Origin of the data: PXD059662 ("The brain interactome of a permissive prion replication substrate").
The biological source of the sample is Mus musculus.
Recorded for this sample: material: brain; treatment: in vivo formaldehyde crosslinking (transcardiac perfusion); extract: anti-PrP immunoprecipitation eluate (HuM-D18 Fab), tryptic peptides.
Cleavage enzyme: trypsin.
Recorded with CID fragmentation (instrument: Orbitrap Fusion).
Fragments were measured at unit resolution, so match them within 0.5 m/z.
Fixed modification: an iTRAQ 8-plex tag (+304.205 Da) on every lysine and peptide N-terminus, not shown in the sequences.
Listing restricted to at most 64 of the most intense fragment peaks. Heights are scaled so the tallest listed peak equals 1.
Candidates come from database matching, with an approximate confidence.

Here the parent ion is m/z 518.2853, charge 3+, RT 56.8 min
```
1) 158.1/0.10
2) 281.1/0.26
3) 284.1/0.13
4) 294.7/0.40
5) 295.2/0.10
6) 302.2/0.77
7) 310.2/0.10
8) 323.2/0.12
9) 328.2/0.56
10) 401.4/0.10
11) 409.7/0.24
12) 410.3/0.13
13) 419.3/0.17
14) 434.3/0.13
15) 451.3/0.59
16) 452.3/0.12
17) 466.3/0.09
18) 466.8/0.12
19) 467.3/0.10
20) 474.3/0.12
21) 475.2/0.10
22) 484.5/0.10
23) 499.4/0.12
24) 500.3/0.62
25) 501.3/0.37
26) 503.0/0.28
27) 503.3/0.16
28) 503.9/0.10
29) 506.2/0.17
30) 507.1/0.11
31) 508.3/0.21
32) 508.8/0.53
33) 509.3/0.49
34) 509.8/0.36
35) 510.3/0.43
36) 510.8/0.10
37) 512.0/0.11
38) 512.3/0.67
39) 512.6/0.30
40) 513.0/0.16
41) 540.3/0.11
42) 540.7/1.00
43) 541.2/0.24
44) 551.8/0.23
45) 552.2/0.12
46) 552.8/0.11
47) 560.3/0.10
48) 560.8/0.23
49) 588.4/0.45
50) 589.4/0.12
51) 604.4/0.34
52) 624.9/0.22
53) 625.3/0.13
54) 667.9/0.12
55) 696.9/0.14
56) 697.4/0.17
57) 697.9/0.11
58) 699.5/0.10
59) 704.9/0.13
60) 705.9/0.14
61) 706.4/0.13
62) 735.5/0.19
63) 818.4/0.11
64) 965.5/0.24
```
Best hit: EVAMTEHK
Estimated probability: 90%
Competing matches: none close
Formula: C53[13C]14H113N17[15N]2O20S
Calculated monoisotopic mass: 1551.8540 Da
Bond coverage: 5 of 7
Organism: Mus musculus
Neutral mass: 1551.834 Da
Order taken from the database: V2-A3, T5-E6
Assigned peaks:
451.3  y1
588.4  y2
294.7  y2++
818.4  y4
560.8  y7++
434.3  b1
604.4  b3
735.5  b4
965.5  b6
551.8  b7++
699.5  y3-H2O
474.3  b6-H2O++
409.7  y4++ or b5-H2O++
512.3  precursor-H2O+++
452.3  y1 M+1
589.4  y2 M+1